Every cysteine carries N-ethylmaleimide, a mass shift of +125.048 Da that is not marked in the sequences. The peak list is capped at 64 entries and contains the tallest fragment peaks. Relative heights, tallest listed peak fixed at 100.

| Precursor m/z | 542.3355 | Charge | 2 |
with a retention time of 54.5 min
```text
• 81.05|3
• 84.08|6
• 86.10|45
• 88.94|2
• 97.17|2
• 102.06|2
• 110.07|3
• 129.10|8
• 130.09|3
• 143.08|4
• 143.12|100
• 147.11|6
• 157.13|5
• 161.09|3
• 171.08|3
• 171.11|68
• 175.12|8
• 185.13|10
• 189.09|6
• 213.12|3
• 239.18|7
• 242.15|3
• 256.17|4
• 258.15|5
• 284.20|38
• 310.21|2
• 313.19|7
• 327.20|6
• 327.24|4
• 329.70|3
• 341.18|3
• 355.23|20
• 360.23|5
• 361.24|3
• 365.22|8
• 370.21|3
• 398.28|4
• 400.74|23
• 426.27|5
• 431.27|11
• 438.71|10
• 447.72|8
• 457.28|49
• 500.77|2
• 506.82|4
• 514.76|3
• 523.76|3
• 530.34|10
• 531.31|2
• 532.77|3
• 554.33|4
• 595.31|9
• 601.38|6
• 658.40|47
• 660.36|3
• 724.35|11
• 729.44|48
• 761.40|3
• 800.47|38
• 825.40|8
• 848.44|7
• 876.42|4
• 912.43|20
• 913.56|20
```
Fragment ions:
y1: 175.12
y3: 360.23
y4: 431.27
y5: 530.34
y6: 601.38
y7: 658.40
y7^2: 329.70
y8: 729.44
y8^2: 365.22
y9: 800.47
y9^2: 400.74
y10: 913.56
y10^2: 457.28
y11^2: 506.82
b2: 171.11
b3: 284.20
b4: 355.23
b5: 426.27
b7: 554.33
a2: 143.12
a4: 327.24
a5: 398.28
int AA: 143.08
int LA-CO: 157.13
int LA: 185.13
int AVA: 242.15
int LAA: 256.17
int LAAG: 313.19
imm K-NH3: 84.08
imm L/I: 86.10
Best match: AVLAAGAVAGKR - 99%
Modifications: none | Error: +0.4 ppm | Intensity explained: 78% | Bonds covered: 10 of 11 | Measured neutral mass: 1082.656 Da

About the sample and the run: The sample analysed here came from Drosophila melanogaster. For digestion, trypsin was used. Mass spectrometer: Q Exactive Plus. Fragmentation method: HCD.